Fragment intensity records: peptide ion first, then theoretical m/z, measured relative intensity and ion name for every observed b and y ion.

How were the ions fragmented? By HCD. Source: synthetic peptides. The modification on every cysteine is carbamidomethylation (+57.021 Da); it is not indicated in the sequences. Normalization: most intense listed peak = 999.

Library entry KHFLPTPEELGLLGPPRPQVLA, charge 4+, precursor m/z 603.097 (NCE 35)
203.139 = 589 y2;
266.161 = 90 b2;
302.207 = 20 y3;
312.187 = 40 b5++;
362.711 = 40 b6++;
398.217 = 50 b10+++;
411.237 = 10 b7++;
413.230 = 100 b3;
430.266 = 10 y4;
439.266 = 130 y8++;
475.758 = 60 b8++;
526.314 = 260 b4;
527.319 = 90 y5;
540.280 = 280 b9++;
576.322 = 290 b16+++;
596.822 = 190 b10++;
623.366 = 10 b5;
625.332 = 999 b11++;
681.874 = 839 b12++;
724.414 = 180 b6;
738.417 = 250 b13++;
766.927 = 150 b14++;
780.473 = 170 y7;
877.525 = 140 y8;
934.547 = 180 y9;
942.031 = 20 b17++;
942.533 = 10 y18++;
950.509 = 60 b8;
990.557 = 20 b18++;
1047.631 = 30 y10;
1054.586 = 70 b19++;
1079.552 = 90 b9;
1104.120 = 10 b20++;
1192.636 = 30 b10;
1249.658 = 150 b11;
1362.742 = 50 b12

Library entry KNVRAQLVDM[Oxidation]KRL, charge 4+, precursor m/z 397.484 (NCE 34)
132.102 = 57 y1;
208.653 = 75 y3++;
233.142 = 75 b6+++;
243.145 = 19 b2;
282.170 = 999 y4++;
288.203 = 679 y2;
339.684 = 94 y5++;
340.195 = 19 y8+++;
342.214 = 38 b3;
349.209 = 396 b6++;
389.218 = 94 y6++;
405.751 = 339 b7++;
416.298 = 848 y3;
448.931 = 38 y11+++;
455.285 = 226 b8++;
486.945 = 57 y12+++;
498.315 = 19 b4;
512.799 = 151 b9++;
545.308 = 38 y9++;
563.333 = 189 y4;
623.358 = 57 y10++;
672.893 = 38 y11++;
678.360 = 471 y5;
697.410 = 245 b6;
777.429 = 151 y6;
810.494 = 151 b7

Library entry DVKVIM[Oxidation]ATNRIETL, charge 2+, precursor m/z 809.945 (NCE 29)
132.102 = 33 y1;
215.103 = 65 b2;
233.150 = 131 y2;
343.198 = 311 b3;
362.192 = 16 y3;
442.266 = 999 b4;
555.350 = 246 b5;
572.811 = 164 b10++;
589.316 = 33 y10++;
629.353 = 131 b11++;
631.377 = 49 y5;
693.874 = 426 b12++;
702.385 = 65 b6;
702.898 = 622 y12++;
744.398 = 180 b13++;
745.420 = 131 y6;
752.432 = 295 y13++;
773.423 = 33 b7;
846.468 = 213 y7;
917.505 = 344 y8;
1064.541 = 426 y9;
1144.614 = 16 b10;
1177.625 = 557 y10;
1257.698 = 16 b11;
1276.693 = 262 y11

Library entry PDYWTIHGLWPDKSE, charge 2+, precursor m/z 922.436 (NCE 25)
213.087 = 285 b2;
363.187 = 143 y3;
575.267 = 999 y5;
761.346 = 285 y6;
816.396 = 428 y13++;
848.910 = 428 b14++;
931.452 = 143 y8;
1068.511 = 428 y9;
1083.526 = 285 b9;
1181.595 = 143 y10;
1269.605 = 571 b10;
1282.643 = 285 y11

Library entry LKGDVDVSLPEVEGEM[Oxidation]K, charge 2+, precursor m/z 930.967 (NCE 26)
147.113 = 20 y1;
242.186 = 170 b2;
294.148 = 130 y2;
414.235 = 130 b4;
480.212 = 190 y4;
513.303 = 180 b5;
609.255 = 120 y5;
628.330 = 320 b6;
708.323 = 70 y6;
727.398 = 390 b7;
784.396 = 20 b15++;
814.430 = 180 b8;
837.366 = 20 y7;
857.914 = 20 b16++;
874.425 = 190 y16++;
927.515 = 599 b9;
934.419 = 999 y8;
1047.503 = 180 y9;
1134.535 = 490 y10;
1153.610 = 50 b11;
1233.603 = 190 y11;
1252.678 = 60 b12;
1348.630 = 180 y12;
1381.721 = 70 b13;
1447.698 = 50 y13;
1567.785 = 20 b15;
1619.747 = 120 y15

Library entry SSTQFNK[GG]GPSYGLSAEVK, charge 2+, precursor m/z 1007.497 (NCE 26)
147.113 = 70 y1;
175.071 = 20 b2;
246.181 = 120 y2;
375.224 = 70 y3;
404.178 = 110 b4;
446.261 = 100 y4;
533.293 = 190 y5;
551.246 = 100 b5;
646.377 = 40 y6;
665.289 = 90 b6;
675.357 = 30 y12++;
703.398 = 270 y7;
732.378 = 60 y13++;
805.912 = 110 y14++;
820.389 = 20 b15++;
866.462 = 110 y8;
869.942 = 70 y15++;
884.910 = 40 b16++;
907.427 = 420 b7;
920.465 = 150 y16++;
953.494 = 30 y9;
964.448 = 160 b8;
1050.547 = 460 y10;
1107.568 = 999 y11;
1148.533 = 40 b10;
1311.596 = 50 b11;
1349.706 = 240 y12;
1463.749 = 200 y13;
1481.702 = 40 b13;
1610.817 = 100 y14

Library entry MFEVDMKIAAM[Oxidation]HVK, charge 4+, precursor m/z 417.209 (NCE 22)
147.113 = 100 y1;
246.181 = 50 y2;
279.116 = 150 b2;
301.160 = 20 y5++;
305.181 = 30 y8+++;
336.679 = 60 y6++;
348.861 = 709 y9+++;
383.240 = 40 y3;
387.204 = 40 y10+++;
393.221 = 150 y7++;
408.159 = 70 b3;
420.226 = 70 y11+++;
463.241 = 80 y12+++;
507.242 = 30 b13+++;
512.263 = 999 y13+++;
522.788 = 220 y9++;
530.276 = 60 y4;
580.302 = 430 y10++;
601.313 = 100 y5;
622.254 = 100 b5;
629.836 = 919 y11++;
672.350 = 140 y6;
694.357 = 290 y12++;
785.434 = 70 y7